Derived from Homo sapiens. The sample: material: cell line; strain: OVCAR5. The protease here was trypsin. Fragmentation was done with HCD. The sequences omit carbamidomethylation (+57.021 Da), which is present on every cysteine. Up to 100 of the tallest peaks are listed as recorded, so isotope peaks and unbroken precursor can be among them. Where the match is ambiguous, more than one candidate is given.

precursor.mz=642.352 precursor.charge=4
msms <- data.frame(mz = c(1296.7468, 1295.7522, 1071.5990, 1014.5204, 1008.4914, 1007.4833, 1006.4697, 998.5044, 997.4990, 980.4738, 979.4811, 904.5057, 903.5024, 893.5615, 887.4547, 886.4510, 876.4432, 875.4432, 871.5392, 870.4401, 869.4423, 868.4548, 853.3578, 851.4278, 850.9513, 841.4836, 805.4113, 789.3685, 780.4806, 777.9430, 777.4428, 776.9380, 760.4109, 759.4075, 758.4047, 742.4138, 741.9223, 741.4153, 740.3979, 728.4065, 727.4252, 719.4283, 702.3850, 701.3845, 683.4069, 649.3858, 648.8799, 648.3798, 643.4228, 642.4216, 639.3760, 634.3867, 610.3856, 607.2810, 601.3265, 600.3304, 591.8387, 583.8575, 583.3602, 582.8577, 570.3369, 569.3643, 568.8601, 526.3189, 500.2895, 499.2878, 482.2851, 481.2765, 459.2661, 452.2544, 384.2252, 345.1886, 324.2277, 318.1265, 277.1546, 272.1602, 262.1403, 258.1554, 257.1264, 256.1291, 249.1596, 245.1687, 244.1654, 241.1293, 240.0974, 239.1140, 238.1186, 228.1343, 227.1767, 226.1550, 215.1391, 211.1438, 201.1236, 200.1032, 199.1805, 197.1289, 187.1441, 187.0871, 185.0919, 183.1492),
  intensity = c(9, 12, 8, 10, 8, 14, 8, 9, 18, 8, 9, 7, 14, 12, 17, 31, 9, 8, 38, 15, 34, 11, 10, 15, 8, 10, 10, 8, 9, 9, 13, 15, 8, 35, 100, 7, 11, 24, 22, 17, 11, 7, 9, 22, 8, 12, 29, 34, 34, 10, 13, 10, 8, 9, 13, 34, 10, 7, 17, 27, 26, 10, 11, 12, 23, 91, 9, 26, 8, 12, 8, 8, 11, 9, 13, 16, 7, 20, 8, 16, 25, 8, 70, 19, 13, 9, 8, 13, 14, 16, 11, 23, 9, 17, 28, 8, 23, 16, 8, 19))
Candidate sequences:
#1 TRSPKPLLTGLMWAQQGTTPGTPK (99%)
Mods: none; Molecular formula: C114H188N32O33S; Matched intensity: 68%; Bond coverage: 15 of 23; From protein: Mannosyl-oligosaccharide glucosidase (MOGS, Q13724); Protein positions: 109-132; Neutral mass: 2565.379 Da; Order not fixed by the main ion series: T1-R2, P4-K5, P6-L7, T9-G10, P20-T22, P23-K24
Peak labels: 183.1492 -> int(PL-28) | 185.0919 -> int(SP) | 187.1441 -> int(LT-28) | 197.1289 -> int(LT-18) | 199.1805 -> int(LL-28) | 200.1032 -> int(AQ) | 211.1438 -> int(PL) | 215.1391 -> int(LT) | 226.1550 -> y(2)-18 | 227.1767 -> int(LL) | 238.1186 -> int(TPG-18) | 241.1293 -> b(2)-17 | 244.1654 -> y(2) | 245.1687 -> y(2) M+1 | 256.1291 -> int(TPG) | 257.1264 -> int(QQ) | 258.1554 -> b(2) | 272.1602 -> int(LTG) | 277.1546 -> b(5)-17^2 | 318.1265 -> int(MW) | 324.2277 -> int(PLL) | 345.1886 -> b(3) | 384.2252 -> y(4)-18 | 481.2765 -> y(5)-18 | 499.2878 -> y(5) | 500.2895 -> y(5) M+1 | 526.3189 -> b(10)^2 | 570.3369 -> b(5) | 582.8577 -> b(11)^2 | 583.3602 -> b(11)^2 M+1 | 583.8575 -> b(11)^2 M+2 | 600.3304 -> y(6) | 639.3760 -> b(12)-18^2 | 648.3798 -> b(12)^2 | 648.8799 -> b(12)^2 M+1 | 649.3858 -> b(12)^2 M+2 | 701.3845 -> y(7) | 702.3850 -> y(7) M+1 | 740.3979 -> y(8)-18 | 741.4153 -> b(13)^2 | 741.9223 -> b(13)^2 M+1 | 758.4047 -> y(8) | 759.4075 -> y(8) M+1 | 760.4109 -> y(8) M+2 | 776.9380 -> b(14)^2 | 777.4428 -> b(14)^2 M+1 | 777.9430 -> b(14)^2 M+2 | 780.4806 -> b(7) | 868.4548 -> y(9)-18 | 869.4423 -> y(9)-17 | 870.4401 -> y(9)-17 M+1 | 893.5615 -> b(8) | 997.4990 -> y(10)-17 | 998.5044 -> y(10)-17 M+1 | 1014.5204 -> y(10) | 1295.7522 -> b(12) | 1296.7468 -> b(12) M+1